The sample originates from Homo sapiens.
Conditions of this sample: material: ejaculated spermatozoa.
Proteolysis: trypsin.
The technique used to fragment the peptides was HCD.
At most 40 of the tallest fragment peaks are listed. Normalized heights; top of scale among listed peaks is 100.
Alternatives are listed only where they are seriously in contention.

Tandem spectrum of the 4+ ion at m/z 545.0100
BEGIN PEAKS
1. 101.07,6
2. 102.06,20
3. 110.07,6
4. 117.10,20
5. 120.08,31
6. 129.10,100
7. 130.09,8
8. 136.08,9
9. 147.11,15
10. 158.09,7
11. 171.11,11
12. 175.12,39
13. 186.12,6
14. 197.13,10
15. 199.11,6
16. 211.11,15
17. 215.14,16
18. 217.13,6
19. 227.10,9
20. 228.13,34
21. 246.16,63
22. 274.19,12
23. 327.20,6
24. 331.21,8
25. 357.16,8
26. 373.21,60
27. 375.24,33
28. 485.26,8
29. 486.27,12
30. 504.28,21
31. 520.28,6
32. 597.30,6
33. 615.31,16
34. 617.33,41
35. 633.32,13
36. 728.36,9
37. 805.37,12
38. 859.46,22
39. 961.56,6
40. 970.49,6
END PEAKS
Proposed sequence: LSQETGLEISEEIN(deam)EEDLK
Probability correct: 30%
Close rivals: LSQ(deam)ETGLEISEEINEEDLK (confidence 15%); LSQETGLEISEEINEEDLK as its M+1 isotope (confidence 10%); anything else (confidence 45%)
Observed mass: 2176.011 Da
Explained peaks, taking the likeliest candidate: 129.10 is y1-H2O | 102.06 is E immonium | 615.31 is y5-H2O | 147.11 is y1 | 633.32 is y5 | 130.09 is y1-NH3 | 101.07 is Q immonium